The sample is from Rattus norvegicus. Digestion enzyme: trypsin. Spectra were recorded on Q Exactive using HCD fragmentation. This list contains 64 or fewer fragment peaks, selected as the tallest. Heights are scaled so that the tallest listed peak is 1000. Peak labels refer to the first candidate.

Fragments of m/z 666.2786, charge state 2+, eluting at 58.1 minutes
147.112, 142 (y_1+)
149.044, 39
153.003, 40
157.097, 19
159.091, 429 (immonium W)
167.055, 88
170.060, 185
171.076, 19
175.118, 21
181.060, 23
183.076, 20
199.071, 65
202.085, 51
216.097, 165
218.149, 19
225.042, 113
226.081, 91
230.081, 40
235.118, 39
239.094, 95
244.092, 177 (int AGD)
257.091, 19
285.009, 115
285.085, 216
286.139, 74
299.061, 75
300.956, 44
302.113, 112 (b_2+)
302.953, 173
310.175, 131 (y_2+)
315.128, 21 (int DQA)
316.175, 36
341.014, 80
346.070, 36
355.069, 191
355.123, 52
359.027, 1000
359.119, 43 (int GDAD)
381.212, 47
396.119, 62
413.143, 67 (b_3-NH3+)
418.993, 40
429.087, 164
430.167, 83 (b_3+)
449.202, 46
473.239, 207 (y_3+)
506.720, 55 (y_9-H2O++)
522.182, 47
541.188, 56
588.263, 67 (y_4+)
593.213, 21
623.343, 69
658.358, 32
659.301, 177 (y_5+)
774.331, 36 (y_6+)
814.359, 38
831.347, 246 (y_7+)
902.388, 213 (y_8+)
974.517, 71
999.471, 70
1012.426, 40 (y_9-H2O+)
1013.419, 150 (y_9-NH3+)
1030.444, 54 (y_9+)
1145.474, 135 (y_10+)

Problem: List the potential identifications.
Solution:
- WDQAGDADYYK 99%

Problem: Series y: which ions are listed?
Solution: y1, y2, y3, y4, y5, y6, y7, y8, y9 and y10.

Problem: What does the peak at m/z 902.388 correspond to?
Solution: Peak at m/z 902.388, assigned y_8+: the last 8 residues (AGDADYYK), charge 1+.

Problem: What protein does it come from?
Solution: MHC class I antigen (RT1.46, Q8SNJ3), residues 168 to 178 (not unique: other genes encoding it, 2).